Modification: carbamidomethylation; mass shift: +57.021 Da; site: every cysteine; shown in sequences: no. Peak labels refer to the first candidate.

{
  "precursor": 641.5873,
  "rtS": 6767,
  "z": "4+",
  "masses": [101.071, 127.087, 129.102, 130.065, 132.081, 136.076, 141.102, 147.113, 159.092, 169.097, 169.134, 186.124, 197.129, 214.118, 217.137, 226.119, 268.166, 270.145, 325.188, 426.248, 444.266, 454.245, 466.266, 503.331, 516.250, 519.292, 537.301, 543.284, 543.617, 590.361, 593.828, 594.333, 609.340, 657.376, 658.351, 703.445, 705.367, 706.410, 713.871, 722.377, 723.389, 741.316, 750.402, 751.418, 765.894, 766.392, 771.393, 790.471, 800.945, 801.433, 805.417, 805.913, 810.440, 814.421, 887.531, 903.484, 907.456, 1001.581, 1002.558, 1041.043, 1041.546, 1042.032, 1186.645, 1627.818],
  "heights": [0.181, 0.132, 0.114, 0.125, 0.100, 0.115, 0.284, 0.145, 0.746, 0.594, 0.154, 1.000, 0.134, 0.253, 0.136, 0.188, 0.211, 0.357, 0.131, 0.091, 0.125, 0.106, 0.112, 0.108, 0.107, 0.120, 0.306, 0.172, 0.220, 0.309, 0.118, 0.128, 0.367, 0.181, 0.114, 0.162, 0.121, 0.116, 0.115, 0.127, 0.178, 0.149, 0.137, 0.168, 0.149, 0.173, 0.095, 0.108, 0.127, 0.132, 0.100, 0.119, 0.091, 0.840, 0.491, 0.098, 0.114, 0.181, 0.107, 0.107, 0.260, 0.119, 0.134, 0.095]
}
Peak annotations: 147.113: y1 +K, 503.331: y4 +SIR, 590.361: y5 +S, 703.445: y6 +L, 790.471: y7 +S, 887.531: y8 +P, 444.266: y8 2+, 1001.581: y9 +N, 1186.645: y11 +GQ, 593.828: y11 2+, 658.351: y12 2+ +E, 722.377: y13 2+ +Q, 765.894: y14 2+ +S, 1627.818: y15 +P, 814.421: y15 2+, 543.284: y15 3+, 907.456: y16 2+ +W, 1041.043: y19 2+ +PVA, 214.118: b2 +NV, 750.402: b8, 129.102: y1-H2O, 713.871: y13-NH3 2+, 805.417: y15-H2O 2+, 805.913: y15-NH3 2+, 186.124: a2, 141.102: internal-PA-CO, 169.097: internal-PA, 169.134: internal-VP-CO, 197.129: internal-VP, 268.166: internal-VPA, 270.145: internal-PAT, 454.245: internal-PVAW, 466.266: internal-PATPV, 537.301: internal-PATPVA, 101.071: immonium Q, 159.092: immonium W, 543.617: y15 3+ M+1, 594.333: y11 2+ M+1, 766.392: y14 2+ M+1, 1041.546: y19 2+ M+1
Likeliest peptide: NVPATPVAWPSQEGQNPSLSSIRK [confident]
Modified residues: none | Calculated mass: 2562.3190 Da | Precursor error: +0.4 ppm | Taxon: Homo sapiens | Residues whose order the peaks leave open: N1-V2, P3-T5, P6-A8, G14-Q15, S21-R23

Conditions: The analysed material came from Homo sapiens. Fragmentation = HCD.